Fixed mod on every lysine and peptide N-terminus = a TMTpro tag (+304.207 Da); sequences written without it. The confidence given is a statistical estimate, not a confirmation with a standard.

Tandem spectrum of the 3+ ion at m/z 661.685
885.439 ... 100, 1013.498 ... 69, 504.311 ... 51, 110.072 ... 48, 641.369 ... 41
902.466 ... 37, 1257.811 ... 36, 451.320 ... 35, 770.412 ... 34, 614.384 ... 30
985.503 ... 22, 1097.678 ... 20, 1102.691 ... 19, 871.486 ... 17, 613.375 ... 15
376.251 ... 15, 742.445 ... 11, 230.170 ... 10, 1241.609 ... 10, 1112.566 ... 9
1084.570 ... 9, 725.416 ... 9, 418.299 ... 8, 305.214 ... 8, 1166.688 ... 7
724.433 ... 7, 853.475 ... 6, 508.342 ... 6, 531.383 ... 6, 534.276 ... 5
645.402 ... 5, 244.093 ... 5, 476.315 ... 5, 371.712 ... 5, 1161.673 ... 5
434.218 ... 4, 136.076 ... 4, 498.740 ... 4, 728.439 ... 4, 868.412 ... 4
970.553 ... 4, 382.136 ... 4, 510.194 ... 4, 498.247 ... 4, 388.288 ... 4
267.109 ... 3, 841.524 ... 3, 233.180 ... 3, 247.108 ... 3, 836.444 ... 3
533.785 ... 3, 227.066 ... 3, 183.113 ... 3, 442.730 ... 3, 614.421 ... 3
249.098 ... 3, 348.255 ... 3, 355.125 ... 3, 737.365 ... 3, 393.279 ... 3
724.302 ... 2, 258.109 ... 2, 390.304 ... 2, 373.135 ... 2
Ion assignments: 110.072 = H immonium | 136.076 = Y immonium | 244.093 = int(DQ) | 249.098 = int(HE-H2O) | 258.109 = int(EQ) | 267.109 = int(HE) | 305.214 = cleaved tag | 348.255 = a1+ | 355.125 = int(EDQ-H2O) | 373.135 = int(EDQ) | 376.251 = b1+ | 382.136 = int(HED) | 434.218 = b5-H2O++ | 451.320 = y1+ | 476.315 = a2+ | 498.247 = b6-H2O++ | 498.740 = b6-NH3++ | 504.311 = b2+ | 510.194 = int(QHED) | 613.375 = a3+ | 614.384 = y2+ | 641.369 = b3+ | 724.433 = y3-H2O+ | 725.416 = y3-NH3+ | 742.445 = y3+ | 770.412 = b4+ | 853.475 = y4-H2O+ | 868.412 = b5-NH3+ | 871.486 = y4+ | 885.439 = b5+ | 970.553 = y5+ | 985.503 = a6+ | 1013.498 = b6+ | 1084.570 = a7+ | 1112.566 = b7+ | 1241.609 = b8+
Candidate: AQHEDQVEQYK - 0.99
Molecular formula: C74[13C]14H137N19[15N]4O28
Monoisotopic mass: 1982.0354 Da
Intensity explained: 74%
Backbone bonds with an ion: 10 of 10
From protein: Prelamin-A/C (LMNA, P02545)
Position in protein: 250-260
Species: Homo sapiens
Neutral mass: 1982.033 Da

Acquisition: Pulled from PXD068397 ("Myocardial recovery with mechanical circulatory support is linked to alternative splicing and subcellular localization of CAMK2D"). Organism(s): Homo sapiens. Protease for the digest: trypsin. The experiment used Q Exactive HF-X as its mass spectrometer. These are deconvoluted peaks, so an ion of higher charge, the precursor included, can appear at its 1+ m/z.